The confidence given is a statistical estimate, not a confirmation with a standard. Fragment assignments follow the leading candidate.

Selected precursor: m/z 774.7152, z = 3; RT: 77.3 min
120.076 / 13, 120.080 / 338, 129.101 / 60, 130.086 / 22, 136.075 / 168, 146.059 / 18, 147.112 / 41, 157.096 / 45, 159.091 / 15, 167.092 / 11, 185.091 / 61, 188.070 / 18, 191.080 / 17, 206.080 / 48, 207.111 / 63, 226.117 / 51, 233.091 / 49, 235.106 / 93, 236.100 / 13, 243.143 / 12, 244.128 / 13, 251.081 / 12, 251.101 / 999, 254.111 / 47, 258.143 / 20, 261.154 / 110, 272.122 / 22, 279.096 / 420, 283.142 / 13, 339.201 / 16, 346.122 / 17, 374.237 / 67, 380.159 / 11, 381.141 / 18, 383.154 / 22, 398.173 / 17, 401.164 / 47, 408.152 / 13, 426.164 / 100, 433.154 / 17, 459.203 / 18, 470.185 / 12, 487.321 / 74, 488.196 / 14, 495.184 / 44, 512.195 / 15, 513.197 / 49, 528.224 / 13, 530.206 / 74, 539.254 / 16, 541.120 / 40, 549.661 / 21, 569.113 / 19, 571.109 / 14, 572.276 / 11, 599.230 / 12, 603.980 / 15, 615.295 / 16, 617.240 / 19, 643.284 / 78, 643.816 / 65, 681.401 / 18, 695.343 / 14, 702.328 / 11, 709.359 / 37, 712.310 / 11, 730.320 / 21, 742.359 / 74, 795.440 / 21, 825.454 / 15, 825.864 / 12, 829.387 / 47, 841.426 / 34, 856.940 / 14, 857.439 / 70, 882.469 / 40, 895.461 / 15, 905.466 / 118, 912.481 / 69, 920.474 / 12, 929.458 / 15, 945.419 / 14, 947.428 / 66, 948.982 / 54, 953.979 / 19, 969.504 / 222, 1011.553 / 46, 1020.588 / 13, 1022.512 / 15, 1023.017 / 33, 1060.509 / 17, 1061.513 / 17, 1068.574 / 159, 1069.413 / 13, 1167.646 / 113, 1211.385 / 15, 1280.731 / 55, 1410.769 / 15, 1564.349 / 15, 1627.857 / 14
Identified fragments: {"251.101": "a2", "279.096": "b2", "120.080": "imm F", "969.504": "y8", "136.075": "imm Y", "1068.574": "y9", "905.466": "y16^2", "1167.646": "y10", "261.154": "y2", "426.164": "b3", "235.106": "int FS", "530.206": "int PSSEE", "487.321": "y4", "374.237": "y3", "207.111": "int FS-28", "185.091": "int SP", "129.101": "y1-18", "1280.731": "y11", "948.982": "y17^2", "513.197": "b4", "401.164": "int PSSE", "254.111": "int SPS-18", "157.096": "int SP-28", "495.184": "b4-18", "147.112": "y1", "882.469": "y7", "1023.017": "y18^2 iso1", "130.086": "y1-17", "272.122": "int SPS", "795.440": "y6", "459.203": "int SEEL", "681.401": "y5", "398.173": "a3", "346.122": "int SEE", "433.154": "int SSEE", "1022.512": "y18^2", "856.940": "y15^2", "408.152": "b3-18", "244.128": "y2-17", "243.143": "y2-18"}
Peptide: DYFSPSSEELVVSSNH(+57.02)LLNK
ID confidence: 0.90
Modifications: carbamidomethylation on H16
Formula: C102H156N26O36
Protein: Dolichyl-diphosphooligosaccharide--protein glycosyltransferase subunit WBP1 (WBP1, P33767)
Residues: 142-161
Species: Saccharomyces cerevisiae
Precursor neutral mass: 2321.124 Da
Stretches of unproven order: D1-Y2, S6-E9

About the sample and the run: Sample organism: Saccharomyces cerevisiae. Recorded for this sample: strain: BY4742 derivative; material: purified oligosaccharyltransferase complex; genotype: OST3 complex only (ost6 deletion, OST3 overexpression, OST4-1D4 tag); extract: tryptic peptides, EndoH deglycosylated. Protease: trypsin. Data were collected with HCD fragmentation on Q Exactive.